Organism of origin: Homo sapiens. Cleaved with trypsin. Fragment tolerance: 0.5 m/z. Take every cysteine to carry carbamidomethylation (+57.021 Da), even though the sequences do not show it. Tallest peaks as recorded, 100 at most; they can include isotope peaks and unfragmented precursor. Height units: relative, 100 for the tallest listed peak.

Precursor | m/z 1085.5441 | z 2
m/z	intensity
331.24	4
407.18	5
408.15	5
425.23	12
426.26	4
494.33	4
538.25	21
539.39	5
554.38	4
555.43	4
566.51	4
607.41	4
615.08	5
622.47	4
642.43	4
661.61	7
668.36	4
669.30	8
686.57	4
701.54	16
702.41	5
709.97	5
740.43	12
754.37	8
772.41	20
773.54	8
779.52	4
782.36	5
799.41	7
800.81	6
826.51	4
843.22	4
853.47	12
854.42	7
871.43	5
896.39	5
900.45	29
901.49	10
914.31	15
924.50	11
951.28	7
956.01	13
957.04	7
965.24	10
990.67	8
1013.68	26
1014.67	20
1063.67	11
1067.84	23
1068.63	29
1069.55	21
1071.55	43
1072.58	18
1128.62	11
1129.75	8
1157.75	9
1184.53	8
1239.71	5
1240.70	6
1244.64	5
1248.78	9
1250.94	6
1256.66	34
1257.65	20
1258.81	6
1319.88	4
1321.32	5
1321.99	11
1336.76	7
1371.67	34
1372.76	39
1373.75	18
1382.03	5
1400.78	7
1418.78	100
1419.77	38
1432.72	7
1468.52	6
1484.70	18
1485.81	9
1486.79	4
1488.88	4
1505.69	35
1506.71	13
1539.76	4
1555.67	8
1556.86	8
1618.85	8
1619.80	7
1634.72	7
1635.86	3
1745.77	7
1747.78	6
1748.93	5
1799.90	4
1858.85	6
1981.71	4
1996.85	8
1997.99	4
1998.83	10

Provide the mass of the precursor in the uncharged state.
In daltons, 2169.074, from (m/z − 1.00728) × 2.

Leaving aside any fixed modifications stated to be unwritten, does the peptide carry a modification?
No modifications to list.

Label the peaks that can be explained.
{"425.23": "y3 +LHR", "538.25": "y4 +I", "701.54": "y5 +Y", "772.41": "y6 +A", "900.45": "y7 +Q", "1013.68": "y8 +L", "1128.62": "y9 +D", "1256.66": "y10 +Q", "1371.67": "y11 +D", "1484.70": "y12 +I", "1555.67": "y13 +A", "615.08": "b5", "799.41": "b7 +AI", "914.31": "b8 +D", "1745.77": "b15", "1858.85": "b16 +L", "407.18": "y3-H2O", "408.15": "y3-NH3", "754.37": "y6-H2O", "1239.71": "y10-NH3", "668.36": "b6-H2O", "669.30": "b6-NH3", "782.36": "b7-NH3", "896.39": "b8-H2O", "426.26": "y3 isotope", "539.39": "y4 isotope", "702.41": "y5 isotope", "773.54": "y6 isotope", "901.49": "y7 isotope", "1014.67": "y8 isotope", "1129.75": "y9 isotope", "1257.65": "y10 isotope", "1485.81": "y12 isotope", "1556.86": "y13 isotope"}

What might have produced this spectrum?
LEENEAIDQDLQAYILHR
Confidence in the match: high

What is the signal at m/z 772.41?
The ion y6 gives the peak at m/z 772.41; it corresponds to the last 6 residues (AYILHR), charge 1+.

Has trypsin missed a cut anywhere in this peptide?
The peptide contains none.

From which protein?
Protein TANC2 (TANC2, Q9HCD6), residues 600 to 617.

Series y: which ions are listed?
y3, y4, y5, y6, y7, y8, y9, y10, y11, y12 and y13.